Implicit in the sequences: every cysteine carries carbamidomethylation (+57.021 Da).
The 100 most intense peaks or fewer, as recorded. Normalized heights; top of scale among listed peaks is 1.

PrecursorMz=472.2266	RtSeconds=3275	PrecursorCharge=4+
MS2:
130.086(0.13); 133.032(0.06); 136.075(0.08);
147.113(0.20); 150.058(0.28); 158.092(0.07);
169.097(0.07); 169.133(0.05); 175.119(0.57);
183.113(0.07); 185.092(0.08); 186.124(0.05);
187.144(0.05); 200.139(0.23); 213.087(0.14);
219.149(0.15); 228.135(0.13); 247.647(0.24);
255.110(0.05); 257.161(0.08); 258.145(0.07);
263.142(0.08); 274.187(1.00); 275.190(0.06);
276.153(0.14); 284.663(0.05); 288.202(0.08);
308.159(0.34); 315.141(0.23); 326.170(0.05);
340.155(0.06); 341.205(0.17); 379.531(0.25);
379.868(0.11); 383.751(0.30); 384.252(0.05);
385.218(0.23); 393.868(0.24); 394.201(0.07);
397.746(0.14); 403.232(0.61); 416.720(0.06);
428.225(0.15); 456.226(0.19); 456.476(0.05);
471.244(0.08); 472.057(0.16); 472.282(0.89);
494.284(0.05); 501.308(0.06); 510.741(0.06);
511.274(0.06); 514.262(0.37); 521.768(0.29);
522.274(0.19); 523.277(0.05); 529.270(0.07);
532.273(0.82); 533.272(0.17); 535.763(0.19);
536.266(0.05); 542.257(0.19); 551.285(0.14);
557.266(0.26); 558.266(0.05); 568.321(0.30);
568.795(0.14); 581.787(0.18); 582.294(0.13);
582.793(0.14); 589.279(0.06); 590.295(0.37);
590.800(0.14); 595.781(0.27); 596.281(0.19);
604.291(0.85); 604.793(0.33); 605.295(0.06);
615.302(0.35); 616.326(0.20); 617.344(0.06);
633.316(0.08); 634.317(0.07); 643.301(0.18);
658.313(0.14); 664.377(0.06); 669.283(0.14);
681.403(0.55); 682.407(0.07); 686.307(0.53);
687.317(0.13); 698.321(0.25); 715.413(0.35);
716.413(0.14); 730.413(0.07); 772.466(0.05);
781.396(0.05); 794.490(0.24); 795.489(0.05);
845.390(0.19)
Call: (carb)-DRLEEVREHM(ox)EEVR - highly likely, 90%
Precursor mass error: +1.3 ppm
Share of listed intensity explained: 47%
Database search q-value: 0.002
Neutral mass: 1884.877 Da
Assigned peaks: 158.092 [y1-17], 175.119 [y1], 257.161 [y2-17], 274.187 [y2], 275.190 [y2 isotope], 308.159 [y5-64^2], 315.141 [b2], 340.155 [y5^2], 385.218 [y3-18], 403.232 [y3], 428.225 [b3], 456.226 [precursor-64^4], 456.476 [precursor-64^4 isotope], 471.244 [int. LEEV], 514.262 [y4-18], 522.274 [int. VREH], 523.277 [int. VREH isotope], 529.270 [a4], 532.273 [y4], 533.272 [y4 isotope], 535.763 [b8^2], 536.266 [b8^2 isotope], 542.257 [y8-18^2], 557.266 [b4], 558.266 [b4 isotope], 595.781 [b9-17^2], 596.281 [b9-17^2 isotope], 604.291 [b9^2], 604.793 [b9^2 isotope], 605.295 [b9^2 2nd isotope], 658.313 [a5], 669.283 [b5-17], 686.307 [b5], 687.317 [b5 isotope]

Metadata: Digestion: trypsin. The peptides were measured on Q Exactive Plus.